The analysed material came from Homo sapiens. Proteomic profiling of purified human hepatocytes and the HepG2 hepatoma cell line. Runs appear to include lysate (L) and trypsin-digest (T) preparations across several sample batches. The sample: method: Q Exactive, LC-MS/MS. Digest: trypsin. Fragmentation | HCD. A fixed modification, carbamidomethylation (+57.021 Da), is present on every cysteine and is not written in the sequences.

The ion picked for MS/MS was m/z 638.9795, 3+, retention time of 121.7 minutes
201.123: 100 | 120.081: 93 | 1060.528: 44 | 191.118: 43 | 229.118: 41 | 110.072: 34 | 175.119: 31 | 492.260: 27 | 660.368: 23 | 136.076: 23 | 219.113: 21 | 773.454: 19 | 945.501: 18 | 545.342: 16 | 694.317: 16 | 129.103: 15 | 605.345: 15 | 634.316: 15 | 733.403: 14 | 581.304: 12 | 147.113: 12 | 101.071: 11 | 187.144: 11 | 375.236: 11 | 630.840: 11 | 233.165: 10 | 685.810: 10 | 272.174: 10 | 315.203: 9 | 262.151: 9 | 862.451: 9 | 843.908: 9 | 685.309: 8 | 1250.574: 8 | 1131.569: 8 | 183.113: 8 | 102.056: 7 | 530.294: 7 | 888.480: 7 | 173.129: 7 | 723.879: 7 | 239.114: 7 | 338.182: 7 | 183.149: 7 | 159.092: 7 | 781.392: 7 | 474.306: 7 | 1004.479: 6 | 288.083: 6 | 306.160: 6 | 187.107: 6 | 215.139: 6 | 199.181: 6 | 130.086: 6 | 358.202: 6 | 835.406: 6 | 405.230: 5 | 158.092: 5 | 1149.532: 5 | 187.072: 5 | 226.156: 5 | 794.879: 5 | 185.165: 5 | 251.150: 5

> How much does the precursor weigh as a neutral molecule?
Mass (neutral) 1913.917 Da, computed as (m/z − 1.00728) × 3.

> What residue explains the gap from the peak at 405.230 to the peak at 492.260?
The observed gap, 87.030, agrees with the residue mass of serine (S), 87.032.

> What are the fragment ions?
101.071 imm Q; 102.056 imm E; 110.072 imm H; 158.092 y1-17; 175.119 y1; 201.123 a2; 229.118 b2; 288.083 internal DGN(+0.98); 306.160 y2; 338.182 internal TVH; 358.202 y6-18^2; 405.230 y3; 492.260 y4; 605.345 y5; 685.309 y12-18^2; 685.810 y12-17^2; 694.317 y12^2; 733.403 y6; 835.406 y15-17^2; 843.908 y15^2; 862.451 y7; 1149.532 y10; 1250.574 y11

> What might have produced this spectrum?
DLVTVHTDGN(+0.98)EQLSVMR - firm

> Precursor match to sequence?
The calculated value is m/z 638.9790, and the resulting error is +0.7 ppm.

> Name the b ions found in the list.
b2.

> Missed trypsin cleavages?
Missed cleavages: none.